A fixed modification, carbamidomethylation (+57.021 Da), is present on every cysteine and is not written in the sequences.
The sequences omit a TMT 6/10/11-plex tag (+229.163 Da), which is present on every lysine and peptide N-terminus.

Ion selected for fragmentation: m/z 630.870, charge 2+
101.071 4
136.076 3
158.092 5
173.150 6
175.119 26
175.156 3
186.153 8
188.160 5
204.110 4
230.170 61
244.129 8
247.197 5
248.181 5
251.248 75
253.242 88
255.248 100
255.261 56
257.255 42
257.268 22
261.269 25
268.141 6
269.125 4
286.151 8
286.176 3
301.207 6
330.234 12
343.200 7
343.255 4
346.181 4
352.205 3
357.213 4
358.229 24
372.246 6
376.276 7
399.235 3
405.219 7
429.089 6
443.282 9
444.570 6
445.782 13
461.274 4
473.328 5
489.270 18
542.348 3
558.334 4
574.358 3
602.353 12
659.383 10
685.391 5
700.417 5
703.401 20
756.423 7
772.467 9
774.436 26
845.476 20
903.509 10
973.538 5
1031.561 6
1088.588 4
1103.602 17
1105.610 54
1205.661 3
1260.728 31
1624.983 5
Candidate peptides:
#1 QMITAAIQR	0.99
Formula: C51[13C]4H98N15[15N]O15S
Monoisotopic mass: 1259.7223 Da
Bond coverage: 7 of 8
Source protein: Serpin domain-containing protein (A0A3Q2DCA6)
Protein's organism: Cyprinodon variegatus
Neutral mass: 1259.725 Da
Order not fixed by the main ion series: I7-Q8
Peaks accounted for:
mz,ion
101.071,imm Q
158.092,y_1-NH3
175.119,y_1
230.170,tag ion
244.129,internal-TAA
286.151,y_2-NH3
286.176,internal-ITA
330.234,a_1
346.181,internal-MIT
357.213,internal-ITAA
358.229,b_1
399.235,y_3-NH3
461.274,a_2
489.270,b_2
558.334,y_5
574.358,a_3
602.353,b_3
659.383,y_6
685.391,b_4-H2O
703.401,b_4
756.423,b_5-H2O
772.467,y_7
774.436,b_5
845.476,b_6
903.509,y_8
1260.728,p

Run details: Species sampled: Cyprinodon variegatus. Experimental condition: run type: fraction series; material: liver; sex: male; TMT mix: 5 ethinyl estradiol 100 ng/L pools and 5 solvent control (DMSO) pools; time: 7 days exposure. Enzyme: trypsin. Spectra were acquired on LTQ Orbitrap Elite.